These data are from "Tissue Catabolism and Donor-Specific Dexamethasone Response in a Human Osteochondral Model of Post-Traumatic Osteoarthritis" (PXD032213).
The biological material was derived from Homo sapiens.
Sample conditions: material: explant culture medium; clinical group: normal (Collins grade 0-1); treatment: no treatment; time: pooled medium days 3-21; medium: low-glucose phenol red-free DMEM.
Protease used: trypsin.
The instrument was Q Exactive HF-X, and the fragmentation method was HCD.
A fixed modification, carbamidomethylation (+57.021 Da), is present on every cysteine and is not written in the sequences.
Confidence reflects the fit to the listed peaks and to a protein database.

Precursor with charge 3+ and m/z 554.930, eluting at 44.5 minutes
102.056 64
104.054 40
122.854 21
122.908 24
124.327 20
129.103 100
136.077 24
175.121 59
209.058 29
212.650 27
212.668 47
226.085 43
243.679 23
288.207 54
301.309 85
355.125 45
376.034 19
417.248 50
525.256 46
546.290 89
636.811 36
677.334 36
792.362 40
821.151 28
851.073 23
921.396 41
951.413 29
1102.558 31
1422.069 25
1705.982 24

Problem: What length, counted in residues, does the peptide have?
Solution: It contains 13 residues.

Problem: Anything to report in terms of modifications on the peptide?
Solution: No, there is none to report.

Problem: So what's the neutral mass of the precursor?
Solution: 1661.768 Da, calculated as (m/z − 1.00728) × 3.

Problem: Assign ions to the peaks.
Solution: a1 102.056 | imm(M) 104.054 | y1 175.121 | b2-H2O 226.085 | y2 288.207 | b3-H2O 355.125 | y3 417.248 | y8^2+ 525.256 | y4 546.290 | y10-H2O^2+ 636.811 | y5 677.334 | y6 792.362 | y7 921.396

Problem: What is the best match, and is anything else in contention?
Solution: ENEQIKEDMEEIR
Reliability: very high

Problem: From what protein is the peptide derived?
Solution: Olfactomedin-like protein 2B (OLFML2B, Q68BL8), residues 191 to 203.

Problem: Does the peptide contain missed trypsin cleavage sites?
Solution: No cut occurred after K6, so the count is 1.

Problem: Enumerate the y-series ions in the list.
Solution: y1, y2, y3, y4, y5, y6, y7 and y8.

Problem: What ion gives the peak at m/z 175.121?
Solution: The ion y1 gives the peak at m/z 175.121; it corresponds to the last residue (R), charge 1+.